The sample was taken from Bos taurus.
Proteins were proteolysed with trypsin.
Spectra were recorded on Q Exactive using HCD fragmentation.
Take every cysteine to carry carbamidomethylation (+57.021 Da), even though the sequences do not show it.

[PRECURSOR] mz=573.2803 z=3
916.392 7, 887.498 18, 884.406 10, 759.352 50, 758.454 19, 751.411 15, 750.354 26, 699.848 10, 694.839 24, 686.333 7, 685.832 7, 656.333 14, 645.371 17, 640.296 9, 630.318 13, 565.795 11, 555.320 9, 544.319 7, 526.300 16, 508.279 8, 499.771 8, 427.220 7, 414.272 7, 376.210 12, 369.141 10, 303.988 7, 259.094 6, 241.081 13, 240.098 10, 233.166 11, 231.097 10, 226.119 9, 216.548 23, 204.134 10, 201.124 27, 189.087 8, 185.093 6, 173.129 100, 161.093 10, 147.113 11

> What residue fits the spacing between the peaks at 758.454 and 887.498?
The observed gap, 129.044, agrees with the residue mass of glutamate (E), 129.043.

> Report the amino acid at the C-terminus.
K, that is, lysine.

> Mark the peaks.
m/z 147.11: y1
m/z 204.13: y2
m/z 414.27: y4
m/z 758.45: y7
m/z 887.50: y8
m/z 508.28: y9 2+
m/z 565.80: y10 2+
m/z 630.32: y11 2+
m/z 694.84: y12 2+
m/z 759.35: y13 2+
m/z 201.12: b2
m/z 499.77: y9-NH3 2+
m/z 685.83: y12-H2O 2+
m/z 750.35: y13-H2O 2+
m/z 173.13: a2
m/z 161.09: int(TS-CO)
m/z 189.09: int(TS)
m/z 231.10: int(ET)
m/z 241.08: int(EE-H2O)
m/z 259.09: int(EE)
m/z 686.33: y12-H2O 2+ 13C

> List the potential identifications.
SLEEEDQETSRPLGK
ID confidence: 99%
Also possible: none found